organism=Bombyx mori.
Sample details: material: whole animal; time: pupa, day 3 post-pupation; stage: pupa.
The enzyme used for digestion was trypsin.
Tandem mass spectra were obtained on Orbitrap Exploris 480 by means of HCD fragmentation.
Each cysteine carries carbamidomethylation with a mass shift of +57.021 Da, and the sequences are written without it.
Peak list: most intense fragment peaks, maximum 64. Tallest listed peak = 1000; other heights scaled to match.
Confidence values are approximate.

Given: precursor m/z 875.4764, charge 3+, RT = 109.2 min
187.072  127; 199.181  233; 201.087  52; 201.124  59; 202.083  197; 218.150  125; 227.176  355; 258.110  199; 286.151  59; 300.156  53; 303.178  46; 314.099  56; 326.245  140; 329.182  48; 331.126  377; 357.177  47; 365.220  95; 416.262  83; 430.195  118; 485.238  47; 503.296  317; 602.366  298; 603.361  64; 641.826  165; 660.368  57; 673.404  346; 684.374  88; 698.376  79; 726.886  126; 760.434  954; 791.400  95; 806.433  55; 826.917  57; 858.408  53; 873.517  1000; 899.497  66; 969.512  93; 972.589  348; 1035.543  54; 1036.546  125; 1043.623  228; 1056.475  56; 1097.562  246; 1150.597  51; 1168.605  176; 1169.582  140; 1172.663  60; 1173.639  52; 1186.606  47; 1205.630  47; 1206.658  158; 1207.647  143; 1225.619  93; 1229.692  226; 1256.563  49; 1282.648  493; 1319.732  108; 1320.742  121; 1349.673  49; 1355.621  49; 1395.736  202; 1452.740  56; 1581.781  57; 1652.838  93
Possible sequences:
#1 ILVVEDHYQAGGIGEAVLSAVSLQR (prob. 99%)
Elemental formula: C116H190N32O37 | Calculated mass: 2623.3970 Da | Precursor error: +4.0 ppm | Intensity explained: 74% | Bond coverage: 19 of 24 | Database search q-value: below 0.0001 | Observed mass: 2623.407 Da
Peak assignments:
mz,ion
187.072,internal-GE
199.181,a2
201.087,internal-EA
201.124,internal-LS
227.176,b2
258.110,internal-GEA
286.151,y2-NH3
300.156,internal-IGE
303.178,y2
326.245,b3
329.182,internal-SLQ
357.177,internal-GIGE
416.262,y3
503.296,y4
602.366,y5
641.826,b12++
673.404,y6
698.376,b13++
726.886,b14++
760.434,y7
791.400,b15++
806.433,b7
826.917,b16++
873.517,y8
969.512,b8
972.589,y9
1043.623,y10
1097.562,b9
1150.597,b10-H2O
1168.605,b10
1172.663,y11
1225.619,b11
1229.692,y12
1282.648,b12
1395.736,b13
1452.740,b14
1581.781,b15
1652.838,b16